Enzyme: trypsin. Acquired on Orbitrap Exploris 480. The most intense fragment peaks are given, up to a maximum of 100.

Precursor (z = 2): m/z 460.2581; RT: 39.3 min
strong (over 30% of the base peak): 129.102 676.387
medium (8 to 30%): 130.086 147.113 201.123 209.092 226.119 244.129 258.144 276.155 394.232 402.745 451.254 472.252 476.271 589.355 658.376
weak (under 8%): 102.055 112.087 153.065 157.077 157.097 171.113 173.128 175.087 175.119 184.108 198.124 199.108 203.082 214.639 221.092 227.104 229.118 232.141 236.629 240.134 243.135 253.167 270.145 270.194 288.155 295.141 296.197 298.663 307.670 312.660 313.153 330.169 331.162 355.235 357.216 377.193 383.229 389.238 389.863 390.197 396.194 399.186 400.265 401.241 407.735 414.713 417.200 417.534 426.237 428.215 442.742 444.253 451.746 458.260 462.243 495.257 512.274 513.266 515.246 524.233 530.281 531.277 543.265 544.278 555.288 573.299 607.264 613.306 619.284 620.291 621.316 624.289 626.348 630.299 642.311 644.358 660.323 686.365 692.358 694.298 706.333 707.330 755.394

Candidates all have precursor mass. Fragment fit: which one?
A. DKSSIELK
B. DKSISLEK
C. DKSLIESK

Choose B, DKSISLEK. b and y ions matched to peaks: 9 for A, 11 for B and 9 for C.

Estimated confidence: high
Matched peaks:
m/z 147.113: y1+
m/z 276.155: y2+
m/z 389.238: y3+
m/z 476.271: y4+
m/z 589.355: y5+
m/z 676.387: y6+
m/z 402.745: y7++
m/z 244.129: b2+
m/z 331.162: b3+
m/z 531.277: b5+
m/z 644.358: b6+
m/z 129.102: y1-H2O+
m/z 130.086: y1-NH3+
m/z 258.144: y2-H2O+
m/z 458.260: y4-H2O+
m/z 658.376: y6-H2O+
m/z 394.232: y7-NH3++
m/z 226.119: b2-H2O+
m/z 227.104: b2-NH3+
m/z 313.153: b3-H2O+
m/z 426.237: b4-H2O+
m/z 513.266: b5-H2O+
m/z 626.348: b6-H2O+
m/z 755.394: b7-H2O+
m/z 451.254: parent-H2O++
m/z 451.746: parent-NH3++
m/z 173.128: internal SI-CO
m/z 201.123: internal SI
m/z 243.135: internal LE
m/z 270.145: internal SIS-H2O
m/z 288.155: internal SIS
m/z 401.241: internal SISL
m/z 102.055: immonium E